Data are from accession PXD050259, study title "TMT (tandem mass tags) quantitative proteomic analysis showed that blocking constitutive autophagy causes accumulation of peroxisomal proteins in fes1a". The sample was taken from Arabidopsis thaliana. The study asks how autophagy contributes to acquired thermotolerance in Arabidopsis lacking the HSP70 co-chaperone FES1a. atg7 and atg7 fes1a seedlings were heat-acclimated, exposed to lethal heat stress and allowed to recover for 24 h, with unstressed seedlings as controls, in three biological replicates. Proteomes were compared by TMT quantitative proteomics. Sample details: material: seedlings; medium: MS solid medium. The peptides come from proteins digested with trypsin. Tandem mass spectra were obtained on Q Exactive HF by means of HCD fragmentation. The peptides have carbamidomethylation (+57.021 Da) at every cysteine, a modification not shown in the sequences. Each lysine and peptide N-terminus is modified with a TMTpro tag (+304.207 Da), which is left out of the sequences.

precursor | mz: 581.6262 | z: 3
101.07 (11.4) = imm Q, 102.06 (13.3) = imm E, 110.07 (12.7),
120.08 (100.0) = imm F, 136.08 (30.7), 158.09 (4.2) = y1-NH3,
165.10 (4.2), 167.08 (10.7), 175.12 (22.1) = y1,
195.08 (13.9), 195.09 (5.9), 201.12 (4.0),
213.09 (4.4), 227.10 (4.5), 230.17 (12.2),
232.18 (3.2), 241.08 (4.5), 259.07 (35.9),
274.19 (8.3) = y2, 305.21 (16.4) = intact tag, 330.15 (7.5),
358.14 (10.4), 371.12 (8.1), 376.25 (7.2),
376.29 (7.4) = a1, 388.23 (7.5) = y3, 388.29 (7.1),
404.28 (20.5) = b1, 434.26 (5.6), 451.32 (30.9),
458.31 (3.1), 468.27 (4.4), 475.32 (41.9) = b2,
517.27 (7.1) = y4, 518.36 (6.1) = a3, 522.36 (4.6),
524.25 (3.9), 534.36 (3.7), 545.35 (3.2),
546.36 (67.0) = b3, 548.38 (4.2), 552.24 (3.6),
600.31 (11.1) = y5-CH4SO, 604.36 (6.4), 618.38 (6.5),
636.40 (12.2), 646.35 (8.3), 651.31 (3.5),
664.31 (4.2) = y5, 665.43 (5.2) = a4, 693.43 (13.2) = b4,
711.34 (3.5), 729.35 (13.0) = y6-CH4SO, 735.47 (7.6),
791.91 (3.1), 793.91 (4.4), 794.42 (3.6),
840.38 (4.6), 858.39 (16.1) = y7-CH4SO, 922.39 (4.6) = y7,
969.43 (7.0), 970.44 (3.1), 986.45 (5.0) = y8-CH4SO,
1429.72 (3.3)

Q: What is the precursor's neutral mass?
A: 1741.857 Da, found by subtracting 1.00728 from the m/z and multiplying the difference by 3.

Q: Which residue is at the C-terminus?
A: R, that is, arginine.

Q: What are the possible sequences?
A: VAAFQEEM[+15.9949]ENVR
How sure: 99%

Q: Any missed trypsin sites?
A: It has none.

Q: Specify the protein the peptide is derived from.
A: Cell division cycle 5-like protein (CDC5, P92948), residues 690 to 701; it is shared, with other genes numbering 1.

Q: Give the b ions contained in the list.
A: b1, b2, b3 and b4.